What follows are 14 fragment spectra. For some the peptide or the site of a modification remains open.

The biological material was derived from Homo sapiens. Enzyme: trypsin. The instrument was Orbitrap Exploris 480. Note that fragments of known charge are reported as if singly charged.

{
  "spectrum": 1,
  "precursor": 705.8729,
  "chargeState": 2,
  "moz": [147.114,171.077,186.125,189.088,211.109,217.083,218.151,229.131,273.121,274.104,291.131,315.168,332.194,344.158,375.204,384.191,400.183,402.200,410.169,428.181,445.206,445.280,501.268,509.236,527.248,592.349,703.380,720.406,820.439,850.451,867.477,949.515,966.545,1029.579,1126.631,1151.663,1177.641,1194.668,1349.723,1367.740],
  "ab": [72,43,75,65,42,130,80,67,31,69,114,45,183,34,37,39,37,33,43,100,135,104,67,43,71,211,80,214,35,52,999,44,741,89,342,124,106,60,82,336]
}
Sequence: TDGK[Carbamyl]VFQFLNAK
Conf.: 90%
Elemental formula: C64H99N17O19 | Theoretical neutral mass: 1409.7303 Da | Matched intensity: 70% | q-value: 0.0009 | Residues whose order the peaks leave open: T1-D2
Peak identities: 147.114 [y1 +K] | 218.151 [y2 +A] | 332.194 [y3 +N] | 445.280 [y4 +L] | 592.349 [y5 +F] | 720.406 [y6 +Q] | 867.477 [y7 +F] | 966.545 [y8 +V] | 1194.668 [y10 +GK[Carbamyl]] | 217.083 [b2 +TD] | 274.104 [b3 +G] | 445.206 [b4 +K[Carbamyl]] | 315.168 [y3-17] | 703.380 [y6-17] | 850.451 [y7-17] | 949.515 [y8-17] | 1177.641 [y10-17] | 428.181 [b4-17] | 527.248 [b5-17] | 189.088 [a2] | 229.131 [internal GK[Carbamyl]] | 344.158 [internal DGK[Carbamyl]] | 375.204 [internal VFQ]

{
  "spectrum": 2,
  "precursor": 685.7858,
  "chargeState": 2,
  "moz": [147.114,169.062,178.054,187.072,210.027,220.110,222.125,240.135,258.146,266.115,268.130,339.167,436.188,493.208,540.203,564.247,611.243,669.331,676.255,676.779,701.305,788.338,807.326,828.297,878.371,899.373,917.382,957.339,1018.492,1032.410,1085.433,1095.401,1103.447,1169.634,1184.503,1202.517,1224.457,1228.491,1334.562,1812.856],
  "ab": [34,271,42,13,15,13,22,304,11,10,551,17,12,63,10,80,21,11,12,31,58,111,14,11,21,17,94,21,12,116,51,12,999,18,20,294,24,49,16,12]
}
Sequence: no peptide assigned

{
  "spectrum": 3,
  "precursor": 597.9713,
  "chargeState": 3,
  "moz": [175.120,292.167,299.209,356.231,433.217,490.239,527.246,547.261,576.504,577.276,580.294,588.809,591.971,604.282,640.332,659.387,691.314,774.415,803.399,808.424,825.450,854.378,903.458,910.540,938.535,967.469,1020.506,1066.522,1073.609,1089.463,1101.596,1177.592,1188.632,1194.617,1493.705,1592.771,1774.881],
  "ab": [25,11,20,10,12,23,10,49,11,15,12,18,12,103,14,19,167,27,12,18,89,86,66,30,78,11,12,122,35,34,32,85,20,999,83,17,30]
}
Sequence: KAVPK[Carbamidomethyl]EDIYSGGGGGGSR
Conf.: 45%
Next best: KAVPKE[Carbamidomethyl]DIYSGGGGGGSR (10%); KAVPKED[Carbamidomethyl]IYSGGGGGGSR (10%)
The doubt is over which residue is modified.
Peak identities (top candidate): 175.120 [y1 +R] | 433.217 [y5] | 490.239 [y6 +G] | 547.261 [y7 +G] | 604.282 [y8 +G] | 691.314 [y9 +S] | 854.378 [y10 +Y] | 967.469 [y11 +I] | 1493.705 [y15] | 1592.771 [y16 +V] | 299.209 [b3 +KAV] | 825.450 [b7] | 938.535 [b8 +I] | 1101.596 [b9 +Y] | 1188.632 [b10 +S] | 808.424 [b7-17] | 910.540 [a8] | 1073.609 [a9] | 591.971 [prec-18^3+] | 527.246 [internal PK[Carbamidomethyl]ED] | 640.332 [internal PK[Carbamidomethyl]EDI] | 803.399 [internal PK[Carbamidomethyl]EDIY]

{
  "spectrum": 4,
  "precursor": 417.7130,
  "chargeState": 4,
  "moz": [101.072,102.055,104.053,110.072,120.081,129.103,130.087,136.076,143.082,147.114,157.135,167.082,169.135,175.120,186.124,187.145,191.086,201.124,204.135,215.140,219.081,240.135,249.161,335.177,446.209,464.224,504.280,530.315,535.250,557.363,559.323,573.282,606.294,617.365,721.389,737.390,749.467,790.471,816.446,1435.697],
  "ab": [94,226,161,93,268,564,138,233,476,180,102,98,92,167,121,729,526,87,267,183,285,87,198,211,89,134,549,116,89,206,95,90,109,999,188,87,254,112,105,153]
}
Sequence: TIEKFEK[Carbamidomethyl]EAAEMGK
Conf.: 25%
Next best: TIEK[Carbamidomethyl]FEKEAAEMGK (25%); TIEKFEKE[Carbamidomethyl]AAEMGK (10%); TIE[Carbamidomethyl]KFEKEAAEMGK (5%)
The doubt is over which residue is modified.
Peak identities (top candidate): 147.114 [y1 +K] | 204.135 [y2 +G] | 335.177 [y3 +M] | 464.224 [y4 +E] | 606.294 [y6 +AA] | 215.140 [b2 +TI] | 129.103 [y1-18] | 130.087 [y1-17] | 186.124 [y2-18] | 446.209 [y4-18] | 1435.697 [y12-18] | 187.145 [a2] | 102.055 [Imm-E] | 104.053 [Imm-M] | 120.081 [Imm-F]

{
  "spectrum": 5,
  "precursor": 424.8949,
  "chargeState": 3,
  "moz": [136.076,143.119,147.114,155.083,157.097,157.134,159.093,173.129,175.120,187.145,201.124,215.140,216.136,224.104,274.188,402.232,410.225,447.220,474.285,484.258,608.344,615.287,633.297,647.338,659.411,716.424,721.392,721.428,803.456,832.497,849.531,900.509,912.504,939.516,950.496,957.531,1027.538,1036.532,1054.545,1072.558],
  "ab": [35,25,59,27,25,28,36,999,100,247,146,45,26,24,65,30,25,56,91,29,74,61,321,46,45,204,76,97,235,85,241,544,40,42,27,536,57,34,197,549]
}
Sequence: TVDGPSGK[Carbamidomethyl]LWR
Conf.: 75%
Peak identities: 175.120 [y1 +R] | 474.285 [y3 +LW] | 716.424 [y5 +GK[Carbamidomethyl]] | 803.456 [y6 +S] | 402.232 [y6^2+] | 900.509 [y7 +P] | 957.531 [y8 +G] | 1072.558 [y9 +D] | 201.124 [b2 +TV] | 939.516 [y8-18] | 1054.545 [y9-18] | 173.129 [a2] | 155.083 [internal GP] | 159.093 [Imm-W]

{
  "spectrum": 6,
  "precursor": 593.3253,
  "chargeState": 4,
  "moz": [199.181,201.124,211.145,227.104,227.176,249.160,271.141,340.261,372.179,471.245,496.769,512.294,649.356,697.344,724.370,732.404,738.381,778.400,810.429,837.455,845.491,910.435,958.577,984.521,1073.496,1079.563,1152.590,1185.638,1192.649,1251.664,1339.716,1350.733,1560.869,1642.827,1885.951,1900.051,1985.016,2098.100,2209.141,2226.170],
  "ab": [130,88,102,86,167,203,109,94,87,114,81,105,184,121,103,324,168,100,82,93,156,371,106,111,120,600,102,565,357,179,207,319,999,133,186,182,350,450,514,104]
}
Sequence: IEEVPELPLVVEDKVEGYK[Carbamidomethyl]K
Conf.: 15%
Next best: IEEVPELPLVVEDK[Carbamidomethyl]VEGYKK (15%)
The doubt is over which residue is modified.
Peak identities (top candidate): 1152.590 [y9] | 1251.664 [y10 +V] | 1350.733 [y11 +V] | 1560.869 [y13 +PL] | 1900.051 [y16 +PEL] | 372.179 [b3 +IEE] | 471.245 [b4 +V] | 697.344 [b6 +PE] | 810.429 [b7 +L]

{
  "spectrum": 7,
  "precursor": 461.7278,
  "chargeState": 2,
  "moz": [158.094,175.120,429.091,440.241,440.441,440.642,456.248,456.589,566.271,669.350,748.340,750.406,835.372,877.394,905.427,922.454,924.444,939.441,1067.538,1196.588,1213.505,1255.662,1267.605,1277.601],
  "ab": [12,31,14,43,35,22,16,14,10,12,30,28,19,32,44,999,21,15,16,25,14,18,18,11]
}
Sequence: unknown

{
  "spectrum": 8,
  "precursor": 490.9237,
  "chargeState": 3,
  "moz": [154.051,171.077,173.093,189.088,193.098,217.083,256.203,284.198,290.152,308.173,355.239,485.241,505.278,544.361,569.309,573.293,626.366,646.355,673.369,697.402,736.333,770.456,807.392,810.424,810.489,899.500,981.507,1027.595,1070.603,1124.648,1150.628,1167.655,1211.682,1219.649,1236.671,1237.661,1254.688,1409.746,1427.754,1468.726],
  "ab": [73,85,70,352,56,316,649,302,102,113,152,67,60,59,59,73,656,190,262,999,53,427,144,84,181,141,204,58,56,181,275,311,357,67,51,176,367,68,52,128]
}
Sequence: SESPK[Carbamyl]EPEQLRK
Conf.: 85%
Elemental formula: C61H103N19O23 | Theoretical neutral mass: 1469.7474 Da | Matched intensity: 32% | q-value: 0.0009 | Residues whose order the peaks leave open: S1-E2, P7-E8, Q9-K12
Peak identities: 544.361 [y4] | 770.456 [y6 +PE] | 899.500 [y7 +E] | 1070.603 [y8 +K[Carbamyl]] | 1167.655 [y9 +P] | 1254.688 [y10 +S] | 217.083 [b2 +SE] | 1150.628 [y9-17] | 1236.671 [y10-18] | 1237.661 [y10-17] | 189.088 [a2] | 485.241 [internal ESPK[Carbamyl]]

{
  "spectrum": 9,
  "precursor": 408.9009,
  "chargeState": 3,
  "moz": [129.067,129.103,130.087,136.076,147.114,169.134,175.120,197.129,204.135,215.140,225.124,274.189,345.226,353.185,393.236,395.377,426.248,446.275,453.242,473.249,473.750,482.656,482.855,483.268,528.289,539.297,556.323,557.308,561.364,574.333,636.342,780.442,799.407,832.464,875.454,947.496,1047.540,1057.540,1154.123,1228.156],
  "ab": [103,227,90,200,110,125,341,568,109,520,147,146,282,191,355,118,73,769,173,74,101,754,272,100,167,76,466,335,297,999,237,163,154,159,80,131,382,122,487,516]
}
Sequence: RVHPVSTM[Carbamidomethyl]IK
Conf.: 40%
Peak identities: 147.114 [y1 +K] | 636.342 [y5] | 832.464 [y7 +PV] | 393.236 [b3 +RVH] | 129.103 [y1-18] | 130.087 [y1-17] | 947.496 [b8-18]

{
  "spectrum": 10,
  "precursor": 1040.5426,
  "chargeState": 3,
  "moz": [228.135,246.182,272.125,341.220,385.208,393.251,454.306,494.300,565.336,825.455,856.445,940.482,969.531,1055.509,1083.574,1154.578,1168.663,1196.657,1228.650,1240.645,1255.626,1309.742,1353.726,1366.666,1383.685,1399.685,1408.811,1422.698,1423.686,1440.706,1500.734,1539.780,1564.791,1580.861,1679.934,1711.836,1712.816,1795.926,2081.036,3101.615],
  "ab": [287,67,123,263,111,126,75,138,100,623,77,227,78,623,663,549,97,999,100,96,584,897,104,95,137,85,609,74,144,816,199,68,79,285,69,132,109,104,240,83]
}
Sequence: NIILE[Carbamidomethyl]EGKEILVGDVGQTVDDPYATFVK
Conf.: 30%
Next best: NIILEEGK[Carbamidomethyl]EILVGDVGQTVDDPYATFVK (30%); NIILEE[Carbamidomethyl]GKEILVGDVGQTVDDPYATFVK (5%); NIILEEGKE[Carbamidomethyl]ILVGDVGQTVDDPYATFVK (5%)
The doubt is over which residue is modified.
Peak identities (top candidate): 246.182 [y2 +VK] | 393.251 [y3 +F] | 494.300 [y4 +T] | 565.336 [y5 +A] | 825.455 [y7 +PY] | 940.482 [y8 +D] | 1055.509 [y9 +D] | 1154.578 [y10 +V] | 1255.626 [y11 +T] | 1383.685 [y12 +Q] | 1440.706 [y13 +G] | 1539.780 [y14 +V] | 1711.836 [y16 +GD] | 1240.645 [y23^2+] | 228.135 [b2 +NI] | 341.220 [b3 +I] | 454.306 [b4 +L] | 1083.574 [b9] | 1196.657 [b10 +I] | 1309.742 [b11 +L] | 1408.811 [b12 +V] | 1580.861 [b14 +GD] | 1679.934 [b15 +V] | 1366.666 [y12-17] | 1422.698 [y13-18] | 1423.686 [y13-17] | 1168.663 [a10] | 272.125 [internal VGD] | 385.208 [internal LVGD]

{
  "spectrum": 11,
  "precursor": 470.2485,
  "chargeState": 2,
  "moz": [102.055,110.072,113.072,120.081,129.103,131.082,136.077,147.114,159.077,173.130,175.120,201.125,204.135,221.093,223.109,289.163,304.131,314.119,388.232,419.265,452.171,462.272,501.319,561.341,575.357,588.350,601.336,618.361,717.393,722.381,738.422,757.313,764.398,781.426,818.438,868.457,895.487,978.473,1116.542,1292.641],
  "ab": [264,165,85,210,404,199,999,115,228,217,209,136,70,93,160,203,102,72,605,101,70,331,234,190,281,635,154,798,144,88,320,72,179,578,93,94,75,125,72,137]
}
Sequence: ASYGVSK[Carbamyl]GK
Conf.: 90%
Elemental formula: C40H66N12O14 | Theoretical neutral mass: 938.4821 Da | Matched intensity: 49% | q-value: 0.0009 | Residues whose order the peaks leave open: S6-K7
Peak identities: 147.114 [y1 +K] | 204.135 [y2 +G] | 462.272 [y4 +SK[Carbamyl]] | 561.341 [y5 +V] | 618.361 [y6 +G] | 781.426 [y7 +Y] | 868.457 [y8 +S] | 159.077 [b2 +AS] | 129.103 [y1-18] | 601.336 [y6-17] | 764.398 [y7-17] | 304.131 [b3-18] | 131.082 [a2] | 221.093 [internal YG] | 136.077 [Imm-Y]

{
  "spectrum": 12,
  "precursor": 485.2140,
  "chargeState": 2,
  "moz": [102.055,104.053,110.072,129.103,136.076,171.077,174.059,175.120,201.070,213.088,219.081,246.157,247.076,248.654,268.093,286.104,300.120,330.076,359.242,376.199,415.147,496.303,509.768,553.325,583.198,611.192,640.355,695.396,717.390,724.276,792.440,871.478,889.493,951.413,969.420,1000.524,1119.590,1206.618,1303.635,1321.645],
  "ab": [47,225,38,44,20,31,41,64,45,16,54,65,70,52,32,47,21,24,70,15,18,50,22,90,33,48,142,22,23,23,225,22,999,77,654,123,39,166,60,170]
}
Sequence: C[Pyro-carbamidomethyl]GESGHLAR
Conf.: 70%
Peak identities: 175.120 [y1 +R] | 246.157 [y2 +A] | 359.242 [y3 +L] | 496.303 [y4 +H] | 248.654 [y4^2+] | 553.325 [y5 +G] | 640.355 [y6 +S] | 330.076 [b3 +C[Pyro-carbamidomethyl]GE] | 611.192 [b6 +SGH] | 724.276 [b7 +L] | 376.199 [y7-18^2+] | 583.198 [a6] | 969.420 [prec] | 102.055 [Imm-E] | 110.072 [Imm-H]

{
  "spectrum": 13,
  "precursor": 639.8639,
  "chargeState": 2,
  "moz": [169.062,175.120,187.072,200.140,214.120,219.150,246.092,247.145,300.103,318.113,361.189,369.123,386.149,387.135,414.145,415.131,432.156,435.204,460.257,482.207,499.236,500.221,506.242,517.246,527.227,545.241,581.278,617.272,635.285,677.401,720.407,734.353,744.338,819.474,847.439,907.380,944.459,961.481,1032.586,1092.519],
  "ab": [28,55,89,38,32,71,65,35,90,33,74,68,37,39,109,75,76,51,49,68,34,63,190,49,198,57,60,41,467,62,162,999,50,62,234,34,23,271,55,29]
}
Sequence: FVNVVPTFGK[Carbamyl]K
Conf.: 20%
Next best: FVNVVPTFGKK[Carbamyl] (20%)
The doubt is over which residue is modified.
Peak identities (top candidate): 720.407 [y6] | 819.474 [y7 +V] | 1032.586 [y9 +NV] | 247.145 [b2 +FV] | 361.189 [b3 +N] | 460.257 [b4 +V] | 219.150 [a2]

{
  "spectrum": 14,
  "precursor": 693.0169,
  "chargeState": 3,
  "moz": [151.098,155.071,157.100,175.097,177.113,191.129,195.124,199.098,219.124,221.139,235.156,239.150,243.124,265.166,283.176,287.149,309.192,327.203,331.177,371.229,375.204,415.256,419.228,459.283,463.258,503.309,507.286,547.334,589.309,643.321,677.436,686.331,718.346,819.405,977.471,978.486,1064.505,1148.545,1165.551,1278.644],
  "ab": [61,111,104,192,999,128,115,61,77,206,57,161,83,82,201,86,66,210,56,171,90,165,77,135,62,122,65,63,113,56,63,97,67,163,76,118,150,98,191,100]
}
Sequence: [Carbamyl]-INTQWLLTSGTTEANAWK
Conf.: 85%
Elemental formula: C92H141N25O30 | Theoretical neutral mass: 2076.0276 Da | Matched intensity: 23% | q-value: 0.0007 | Residues whose order the peaks leave open: N2-W5, G10-T11, A14-K18
Peak identities: 589.309 [y5] | 718.346 [y6 +E] | 819.405 [y7 +T] | 977.471 [y9 +GT] | 1064.505 [y10 +S] | 1165.551 [y11 +T] | 1278.644 [y12 +L] | 157.100 [b1 +[Carbamyl]-I] | 686.331 [b5] | 415.256 [internal LLTS]